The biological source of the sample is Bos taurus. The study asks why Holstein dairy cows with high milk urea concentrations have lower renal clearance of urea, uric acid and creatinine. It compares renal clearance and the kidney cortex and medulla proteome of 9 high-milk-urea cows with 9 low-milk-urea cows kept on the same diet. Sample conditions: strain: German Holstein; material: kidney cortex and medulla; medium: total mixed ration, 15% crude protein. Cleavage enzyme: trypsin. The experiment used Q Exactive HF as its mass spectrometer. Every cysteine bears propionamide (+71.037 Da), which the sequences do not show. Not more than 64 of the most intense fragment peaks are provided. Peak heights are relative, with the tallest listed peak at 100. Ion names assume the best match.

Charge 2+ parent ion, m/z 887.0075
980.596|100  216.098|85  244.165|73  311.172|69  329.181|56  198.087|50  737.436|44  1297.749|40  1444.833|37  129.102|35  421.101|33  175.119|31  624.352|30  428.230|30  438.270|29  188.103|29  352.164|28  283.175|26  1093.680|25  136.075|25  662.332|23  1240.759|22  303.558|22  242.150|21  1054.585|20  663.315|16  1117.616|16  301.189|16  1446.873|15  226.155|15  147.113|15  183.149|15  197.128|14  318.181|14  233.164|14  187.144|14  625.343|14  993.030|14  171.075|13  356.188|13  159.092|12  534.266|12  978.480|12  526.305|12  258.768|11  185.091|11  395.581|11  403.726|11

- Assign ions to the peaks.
  147.113: y1, 244.165: y2, 980.596: y8, 1093.680: y9, 1240.759: y10, 1297.749: y11, 1444.833: y12, 216.098: b2, 329.181: b3, 129.102: y1-H2O, 226.155: y2-H2O, 526.305: y4-NH3, 198.087: b2-H2O, 311.172: b3-H2O, 662.332: b6-H2O, 663.315: b6-NH3, 188.103: a2, 301.189: a3, 197.128: int. PV, 242.150: int. LQ, 318.181: int. IFG, 352.164: int. FGF, 428.230: int. LQW, 438.270: int. PVLQ, 624.352: int. PVLQW, 737.436: int. PVLQWL, 159.092: imm W

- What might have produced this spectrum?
  NTIFGFLPVLQWLPK (0.99)

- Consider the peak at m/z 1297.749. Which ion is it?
  The peak at m/z 1297.749 is y11: the last 11 residues (GFLPVLQWLPK), charge 1+.

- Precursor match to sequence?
  The theoretical value, m/z 887.0085, yields a relative error of -1.2 ppm.

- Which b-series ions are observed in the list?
  b2 and b3.